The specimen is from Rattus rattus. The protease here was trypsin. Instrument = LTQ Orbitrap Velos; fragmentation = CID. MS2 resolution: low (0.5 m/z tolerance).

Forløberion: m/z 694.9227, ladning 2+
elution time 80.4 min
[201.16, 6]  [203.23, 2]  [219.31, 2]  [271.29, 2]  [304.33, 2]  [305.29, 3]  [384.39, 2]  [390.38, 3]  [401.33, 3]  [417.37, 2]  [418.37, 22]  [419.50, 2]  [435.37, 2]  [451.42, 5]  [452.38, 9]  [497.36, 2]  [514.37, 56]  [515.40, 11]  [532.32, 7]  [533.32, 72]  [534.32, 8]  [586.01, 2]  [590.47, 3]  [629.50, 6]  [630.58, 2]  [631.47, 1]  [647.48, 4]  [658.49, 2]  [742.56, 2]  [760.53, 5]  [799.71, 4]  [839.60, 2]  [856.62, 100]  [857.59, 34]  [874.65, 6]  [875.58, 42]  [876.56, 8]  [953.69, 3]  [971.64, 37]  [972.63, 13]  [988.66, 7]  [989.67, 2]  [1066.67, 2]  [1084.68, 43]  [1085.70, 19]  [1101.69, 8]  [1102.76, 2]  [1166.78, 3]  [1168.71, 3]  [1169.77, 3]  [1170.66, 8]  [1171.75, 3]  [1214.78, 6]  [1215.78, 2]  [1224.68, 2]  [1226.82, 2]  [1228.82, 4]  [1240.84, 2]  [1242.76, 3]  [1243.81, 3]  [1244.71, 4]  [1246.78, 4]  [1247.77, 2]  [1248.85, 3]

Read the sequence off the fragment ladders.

Taking the precursor at m/z 694.9227 with its charge of 2+, we get a neutral mass of 1387.831 Da.

y ions: C-terminus first, starting mass water plus a proton (19.018):
y(n) 401.33: +382.31 = a stretch of undetermined residues
y(n) 514.37: +113.04 = L/I
y(n) 799.71: +285.34 = maybe E + R, or V + W; order not shown
y(n) 856.62: +56.91 = G
y(n) 971.64: +115.02 = D
MH+ minus the last y ion: 417.20 = L/I with the terminal +304.21

Series: b; read from: N-terminus; start: a proton (1.007):
b1 418.37: +417.36 = L/I with the terminal +304.21
b2 533.32: +114.95 = D
b3 590.47: +57.15 = G
b4 647.48: +57.01 = G
b5 760.53: +113.05 = L/I
b6 875.58: +115.05 = D
b7 988.66: +113.08 = L/I
b8 1101.69: +113.03 = L/I
b9 1214.78: +113.09 = L/I
Last b -> MH+ - H2O (whole peptide): 156.05 = R

For the matched peptide, [iTRAQ8plex]-LDGGLDLLLR, the calculated mass is 1387.834 Da. Telling L from I takes more than these masses.

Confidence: high, 99%
Matched peaks: [(401.33, "y3"), (514.37, "y4"), (799.71, "y7"), (856.62, "y8"), (971.64, "y9"), (418.37, "b1"), (533.32, "b2"), (590.47, "b3"), (647.48, "b4"), (760.53, "b5"), (875.58, "b6"), (988.66, "b7"), (1101.69, "b8"), (1214.78, "b9"), (271.29, "y2-NH3"), (384.39, "y3-NH3"), (497.36, "y4-NH3"), (839.60, "y8-NH3"), (953.69, "y9-H2O"), (390.38, "a1"), (419.50, "b1 M+1"), (534.32, "b2 M+1"), (857.59, "y8 M+1"), (876.56, "b6 M+1"), (972.63, "y9 M+1"), (989.67, "b7 M+1"), (1102.76, "b8 M+1"), (1215.78, "b9 M+1")]